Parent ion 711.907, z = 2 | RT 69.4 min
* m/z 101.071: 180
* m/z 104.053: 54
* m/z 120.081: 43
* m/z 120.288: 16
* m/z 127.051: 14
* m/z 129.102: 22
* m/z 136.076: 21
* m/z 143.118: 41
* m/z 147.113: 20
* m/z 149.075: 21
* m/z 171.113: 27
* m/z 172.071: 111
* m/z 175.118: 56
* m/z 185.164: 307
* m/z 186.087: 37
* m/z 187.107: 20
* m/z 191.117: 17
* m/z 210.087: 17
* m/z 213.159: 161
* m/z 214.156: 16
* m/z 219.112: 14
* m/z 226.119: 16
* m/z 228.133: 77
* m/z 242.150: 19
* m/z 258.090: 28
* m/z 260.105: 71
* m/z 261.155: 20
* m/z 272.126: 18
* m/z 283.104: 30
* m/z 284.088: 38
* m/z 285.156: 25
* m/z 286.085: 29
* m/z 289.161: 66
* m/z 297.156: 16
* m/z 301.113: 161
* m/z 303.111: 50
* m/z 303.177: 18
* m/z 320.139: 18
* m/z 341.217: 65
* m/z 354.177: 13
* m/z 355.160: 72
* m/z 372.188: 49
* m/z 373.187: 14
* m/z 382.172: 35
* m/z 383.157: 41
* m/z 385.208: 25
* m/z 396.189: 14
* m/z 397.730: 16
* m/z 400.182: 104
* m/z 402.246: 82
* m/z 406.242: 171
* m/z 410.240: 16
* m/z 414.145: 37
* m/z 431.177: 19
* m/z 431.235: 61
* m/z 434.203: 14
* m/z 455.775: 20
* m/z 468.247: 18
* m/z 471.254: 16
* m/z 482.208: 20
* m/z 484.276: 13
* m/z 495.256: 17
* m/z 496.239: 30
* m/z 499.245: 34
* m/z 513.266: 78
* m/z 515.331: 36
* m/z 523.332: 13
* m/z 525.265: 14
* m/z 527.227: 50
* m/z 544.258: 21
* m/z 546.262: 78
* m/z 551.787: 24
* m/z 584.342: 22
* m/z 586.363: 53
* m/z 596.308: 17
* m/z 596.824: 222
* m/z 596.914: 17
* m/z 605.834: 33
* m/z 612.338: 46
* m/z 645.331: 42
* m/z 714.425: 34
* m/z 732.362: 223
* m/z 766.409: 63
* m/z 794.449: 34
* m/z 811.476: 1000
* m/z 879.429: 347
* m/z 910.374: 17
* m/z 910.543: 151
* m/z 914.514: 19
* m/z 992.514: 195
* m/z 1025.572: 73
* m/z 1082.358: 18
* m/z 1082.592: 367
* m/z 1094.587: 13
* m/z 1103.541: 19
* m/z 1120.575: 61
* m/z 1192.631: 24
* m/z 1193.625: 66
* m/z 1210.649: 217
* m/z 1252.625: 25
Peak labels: 175.118: y1 +R, 289.161: y2 +N, 402.246: y3 +I, 515.331: y4 +L, 586.363: y5 +A, 714.425: y6 +Q, 811.476: y7 +P, 406.242: y7^2, 910.543: y8 +V, 455.775: y8^2, 1025.572: y9 +D, 1082.592: y10 +G, 1210.649: y11 +Q, 605.834: y11^2, 213.159: b2 +IV, 341.217: b3 +Q, 513.266: b5 +GD, 612.338: b6 +V, 794.449: y7-17, 397.730: y7-17^2, 1192.631: y11-18, 1193.625: y11-17, 596.824: y11-18^2, 495.256: b5-18, 496.239: b5-17, 185.164: a2, 584.342: a6, 186.087: internal QG, 226.119: internal PQ, 228.133: internal VQ, 272.126: internal GDV, 285.156: internal VQG, 297.156: internal PQA, 301.113: internal QGD, 400.182: internal VQGD, 410.240: internal PQAL, 101.071: imm. Q
Peptide: IVQGDVPQALINR
Chance of being right: 0.99
Theoretical neutral mass: 1421.7991 Da; Protein match: Clp R domain-containing protein (AXG93_2528s1600, A0A176WPN8); Position in protein: 329-341; Species: Marchantia polymorpha; Measured neutral mass: 1421.799 Da; Order not shown by the fragments: I1-V2
Looks chimeric with: GNMQLFSVDQQR, charge 2, m/z 711.84; its peaks: 172.071: b2, 303.111: b3, 303.177: y2, 431.235: y3, 546.262: y4, 645.331: y5, 732.362: y6, 879.429: y7, 992.514: y8, 1120.575: y9

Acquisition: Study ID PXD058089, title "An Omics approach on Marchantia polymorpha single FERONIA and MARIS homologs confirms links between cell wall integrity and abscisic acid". The biological material was derived from Marchantia polymorpha. Digestion: trypsin. Fragmentation was carried out by HCD, with Q Exactive Plus as the instrument.